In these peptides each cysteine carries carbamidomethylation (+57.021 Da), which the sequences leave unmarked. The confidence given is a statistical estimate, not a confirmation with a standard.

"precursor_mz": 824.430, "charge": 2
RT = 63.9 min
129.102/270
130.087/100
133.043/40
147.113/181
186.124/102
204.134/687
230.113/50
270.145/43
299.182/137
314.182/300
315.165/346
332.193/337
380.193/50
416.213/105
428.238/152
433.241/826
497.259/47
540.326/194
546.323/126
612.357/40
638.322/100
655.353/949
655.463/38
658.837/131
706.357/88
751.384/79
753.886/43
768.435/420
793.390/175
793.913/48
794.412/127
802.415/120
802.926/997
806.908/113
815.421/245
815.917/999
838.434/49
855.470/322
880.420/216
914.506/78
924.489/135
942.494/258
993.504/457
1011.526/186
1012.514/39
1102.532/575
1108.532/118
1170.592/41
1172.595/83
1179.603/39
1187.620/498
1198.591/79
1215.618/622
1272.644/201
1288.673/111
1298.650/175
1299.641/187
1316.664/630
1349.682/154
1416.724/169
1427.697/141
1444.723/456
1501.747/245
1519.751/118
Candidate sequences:
#1 [+43.0058]-VRLQDLSSCITQGK (prob. 0.99)
Modifications: carbamylation on the N-terminus
Molecular formula: C67H118N22O24S
Theoretical neutral mass: 1646.8410 Da
Protein: Protein PML (PML, P29590)
Location: 381-394
Organism: Homo sapiens
Residues the ladder does not order: V1-R2, L3-Q4
Assigned peaks:
815.917 → parent-NH3(2+)
655.353 → b5
433.241 → y4
204.134 → y2
1316.664 → b11
1215.618 → b10
1102.532 → b9
1187.620 → a10
993.504 → y9
1444.723 → b12
768.435 → b6
315.165 → y3-NH3
332.193 → y3
855.470 → b7
314.182 → y3-H2O
129.102 → y1-H2O
942.494 → b8
815.421 → parent-H2O(2+)
1501.747 → b13
880.420 → y8
540.326 → b4
1299.641 → b11-NH3
147.113 → y1
793.390 → y7
1298.650 → b11-H2O
1416.724 → a12
1349.682 → y12
428.238 → b7(2+)
1427.697 → b12-NH3
299.182 → b2
924.489 → b8-H2O
658.837 → b11(2+)
546.323 → y5
1108.532 → y10
1288.673 → a11
416.213 → y4-NH3
186.124 → y2-H2O
638.322 → b5-NH3
130.087 → y1-NH3
706.357 → y6
1198.591 → b10-NH3
914.506 → a8
230.113 → internal TQ
497.259 → y9(2+)
133.043 → immonium C(cam)

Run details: Origin (species): Homo sapiens. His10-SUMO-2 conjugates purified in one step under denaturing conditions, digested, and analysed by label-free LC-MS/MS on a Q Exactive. Sample conditions: strain: U2OS; treatment: hydroxyurea; time: 2 h; extract: His10-SUMO-2 conjugate purification (denaturing). Cleavage enzyme: trypsin. Method used for fragmentation: HCD.